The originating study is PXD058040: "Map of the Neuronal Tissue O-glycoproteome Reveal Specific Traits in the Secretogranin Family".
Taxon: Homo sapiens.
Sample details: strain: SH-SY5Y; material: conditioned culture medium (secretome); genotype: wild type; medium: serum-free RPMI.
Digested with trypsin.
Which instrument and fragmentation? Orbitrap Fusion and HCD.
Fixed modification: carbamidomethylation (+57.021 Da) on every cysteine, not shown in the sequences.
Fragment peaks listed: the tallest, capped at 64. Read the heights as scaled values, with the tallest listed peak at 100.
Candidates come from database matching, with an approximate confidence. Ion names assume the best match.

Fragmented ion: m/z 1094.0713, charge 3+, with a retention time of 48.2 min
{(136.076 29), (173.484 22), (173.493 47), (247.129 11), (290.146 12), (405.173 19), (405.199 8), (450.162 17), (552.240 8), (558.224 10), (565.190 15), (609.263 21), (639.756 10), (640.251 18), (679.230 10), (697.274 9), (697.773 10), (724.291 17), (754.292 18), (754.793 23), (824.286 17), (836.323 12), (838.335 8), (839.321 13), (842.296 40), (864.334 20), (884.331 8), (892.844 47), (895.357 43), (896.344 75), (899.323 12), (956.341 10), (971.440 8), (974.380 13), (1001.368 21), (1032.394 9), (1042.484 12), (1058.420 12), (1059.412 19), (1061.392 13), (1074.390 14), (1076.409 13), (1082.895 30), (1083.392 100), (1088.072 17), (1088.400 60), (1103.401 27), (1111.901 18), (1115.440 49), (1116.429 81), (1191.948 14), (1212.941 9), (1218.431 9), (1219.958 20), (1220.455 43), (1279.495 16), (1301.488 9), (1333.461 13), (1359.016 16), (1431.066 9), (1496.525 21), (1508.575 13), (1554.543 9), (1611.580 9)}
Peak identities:
y2 +DR	290.146
y3 +D	405.173
y4 +F	552.240
y5 +G	609.263
y6 +D	724.291
y7 +N(deam)	839.321
y8 +G	896.344
y9 +Y	1059.412
y10 +G	1116.429
y11 +Y	1279.495
y11++	640.251
y12++ +N	697.274
y13++ +N	754.292
y15++ +GY	864.334
y16++ +G	892.844
y17++ +Y	974.380
y22++	1219.958
y23++ +Y	1301.488
b5	450.162
b6 +D	565.190
b8 +GG	679.230
b9 +Y	842.296
b10 +G	899.323
b11 +G	956.341
b12 +F	1103.401
b13 +D	1218.431
b14 +D	1333.461
b15 +Y	1496.525
y16-NH3++	884.331
b9-H2O	824.286
precursor-H2O+++	1088.072
precursor-NH3+++	1088.400
imm(Y)	136.076
y12++ iso1	697.773
y13++ iso1	754.793
y22++ iso1	1220.455
Likeliest peptide: GGDGYDGGYGGFDDYGGYNNYGYGN(deam)DGFDDR, probability 55%; GGDGYDGGYGGFDDYGGYN(deam)NYGYGNDGFDDR, probability 10%; GGDGYDGGYGGFDDYGGYNN(deam)YGYGNDGFDDR, probability 10%